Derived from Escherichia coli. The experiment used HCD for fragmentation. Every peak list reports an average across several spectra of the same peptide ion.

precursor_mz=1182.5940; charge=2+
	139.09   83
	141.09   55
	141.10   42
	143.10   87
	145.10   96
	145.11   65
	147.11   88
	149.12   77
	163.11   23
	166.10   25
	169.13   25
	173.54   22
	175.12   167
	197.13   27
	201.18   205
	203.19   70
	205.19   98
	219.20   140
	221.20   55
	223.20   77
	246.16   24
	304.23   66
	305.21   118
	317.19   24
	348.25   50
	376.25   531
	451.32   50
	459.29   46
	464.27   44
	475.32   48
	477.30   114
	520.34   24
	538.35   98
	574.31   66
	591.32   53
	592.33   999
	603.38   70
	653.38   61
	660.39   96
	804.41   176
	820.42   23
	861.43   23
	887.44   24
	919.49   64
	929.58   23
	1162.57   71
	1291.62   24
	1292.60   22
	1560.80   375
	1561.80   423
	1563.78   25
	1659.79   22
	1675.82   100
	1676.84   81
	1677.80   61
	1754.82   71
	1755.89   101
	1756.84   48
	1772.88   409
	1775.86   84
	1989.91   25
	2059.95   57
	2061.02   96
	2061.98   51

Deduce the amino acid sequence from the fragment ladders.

The precursor ion at m/z 1182.5940 carries charge 2+, so its neutral mass is 2363.173 Da.

y ladder, starting at 19.018 for water plus a proton, read from the C-terminus:
y1 175.12: +156.10 = R
y2 246.16: +71.04 = A
y3 317.19: +71.03 = A
y4 464.27: +147.08 = F
y6 660.39: +196.12 = tentatively P + V, order unknown
y? 820.42: +160.03 = tentatively C + G, order unknown
y? 919.49: +99.07 = V
y? 1162.57: +243.08 = tentatively D + Q, or E + N, order unknown
y? 1291.62: +129.05 = E
y? 1560.80: +269.18 = tentatively L/I + R, order unknown
y? 1675.82: +115.02 = tentatively D
y? 1772.88: +97.06 = P
From the last y ion to the whole peptide (MH+): 591.30 = residues not identified by this step

b series, read from the N-terminus, beginning at a proton (1.007):
b1 376.25: +375.24 = A with the terminal +304.21
b2 477.30: +101.05 = T
b3 592.33: +115.03 = D
b5 804.41: +212.08 = tentatively D + P, order unknown
b6 861.43: +57.02 = G

Given the precursor mass, the b ion at 861.43 and the y ion at 1291.62 break bonds that are 212.14 apart: tentatively L/I + V, order unknown

Sequence with mass gaps: (itraq8)-ATDP[gap 115.02]G[gap 212.14]E[gap 243.08]V[gap 160.03][gap 196.12]FAAR.

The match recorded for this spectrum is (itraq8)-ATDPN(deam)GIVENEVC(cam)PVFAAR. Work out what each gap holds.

N(deam) accounts for the 115.02 gap (calc. 115.027).
IV accounts for the 212.14 gap (calc. 212.152).
NE accounts for the 243.08 gap (calc. 243.086).
C(cam) accounts for the 160.03 gap (calc. 160.031).
PV accounts for the 196.12 gap (calc. 196.121).
Peptide mass: 2363.173 Da (calculated).

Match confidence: 0.99
Assignments: 175.12 (y1), 246.16 (y2), 317.19 (y3), 464.27 (y4), 660.39 (y6), 820.42 (y7), 919.49 (y8), 1162.57 (y10), 1291.62 (y11), 1560.80 (y14), 1675.82 (y15), 1772.88 (y16), 376.25 (b1), 477.30 (b2), 592.33 (b3), 804.41 (b5), 861.43 (b6), 459.29 (b2-H2O), 574.31 (b3-H2O), 348.25 (a1), 169.13 (int(PV-CO)), 197.13 (int(PV)), 305.21 (cleaved tag), 1561.80 (y14 M+1), 1676.84 (y15 M+1)